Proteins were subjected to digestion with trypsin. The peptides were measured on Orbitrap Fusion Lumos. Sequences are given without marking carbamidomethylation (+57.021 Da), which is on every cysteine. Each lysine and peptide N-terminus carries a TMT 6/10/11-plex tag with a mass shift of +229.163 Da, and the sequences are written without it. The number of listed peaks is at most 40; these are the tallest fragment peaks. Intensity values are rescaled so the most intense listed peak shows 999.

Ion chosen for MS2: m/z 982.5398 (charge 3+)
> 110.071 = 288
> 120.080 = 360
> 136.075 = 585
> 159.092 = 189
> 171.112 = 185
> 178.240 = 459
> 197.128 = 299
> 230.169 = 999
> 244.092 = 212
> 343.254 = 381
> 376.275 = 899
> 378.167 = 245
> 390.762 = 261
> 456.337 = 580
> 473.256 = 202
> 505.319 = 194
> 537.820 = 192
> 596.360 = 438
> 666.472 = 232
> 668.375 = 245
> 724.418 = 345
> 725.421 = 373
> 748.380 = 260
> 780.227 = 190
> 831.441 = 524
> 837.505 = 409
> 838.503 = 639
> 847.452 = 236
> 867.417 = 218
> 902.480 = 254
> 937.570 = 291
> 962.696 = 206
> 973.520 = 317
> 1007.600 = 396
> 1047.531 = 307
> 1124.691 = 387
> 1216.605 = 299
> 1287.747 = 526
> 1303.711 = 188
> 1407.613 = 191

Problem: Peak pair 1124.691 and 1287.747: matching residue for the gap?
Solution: The gap equals 163.056 and corresponds to tyrosine (Y), which has a residue mass of 163.063.

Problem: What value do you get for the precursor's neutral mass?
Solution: Neutral mass: 2944.598 Da; formula: (m/z − 1.00728) × 3.

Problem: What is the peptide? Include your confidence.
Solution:
1. IIPLGGGSTVYPVFVNEAAYYEK (0.99)

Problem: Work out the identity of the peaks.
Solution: 120.08 Imm-F, 136.08 Imm-Y, 171.11 int(LG), 197.13 int(PV), 230.17 tag ion, 244.09 int(NE), 343.25 b1, 376.28 y1, 456.34 b2, 505.32 y2, 666.47 b4, 668.38 y3, 831.44 y4, 902.48 y5, 973.52 y6, 1007.60 b9-H2O, 1124.69 b10, 1216.61 y8, 1287.75 b11

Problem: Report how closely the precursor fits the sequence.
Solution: Computed m/z 982.5403, giving -0.6 ppm error.

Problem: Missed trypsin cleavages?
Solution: No site was missed.

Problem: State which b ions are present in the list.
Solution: b1, b2, b4, b10 and b11.